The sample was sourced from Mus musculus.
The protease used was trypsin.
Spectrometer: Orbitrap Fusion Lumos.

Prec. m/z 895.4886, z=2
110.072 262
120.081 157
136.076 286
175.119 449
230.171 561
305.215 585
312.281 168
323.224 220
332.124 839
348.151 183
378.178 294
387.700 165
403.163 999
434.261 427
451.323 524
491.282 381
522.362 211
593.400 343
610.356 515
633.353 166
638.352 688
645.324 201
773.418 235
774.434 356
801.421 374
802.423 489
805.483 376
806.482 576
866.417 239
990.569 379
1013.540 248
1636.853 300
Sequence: [+304.2071]-EGFYPSPDAAK[+304.2071], 99%
Modified residues: a TMTpro tag on the N-terminus and a TMTpro tag on K11
Precursor error: +4.6 ppm
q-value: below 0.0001
Source protein: Multiple epidermal growth factor-like domains protein 9 (Megf9, Q8BH27)
Protein positions: 332-342
Measured neutral mass: 1788.963 Da
Labelled peaks: 451.323: y1; 522.362: y2; 593.400: y3; 805.483: y5; 434.261: b1; 491.282: b2; 638.352: b3; 801.421: b4; 610.356: a3; 773.418: a4; 120.081: imm F; 136.076: imm Y; 305.215: whole tag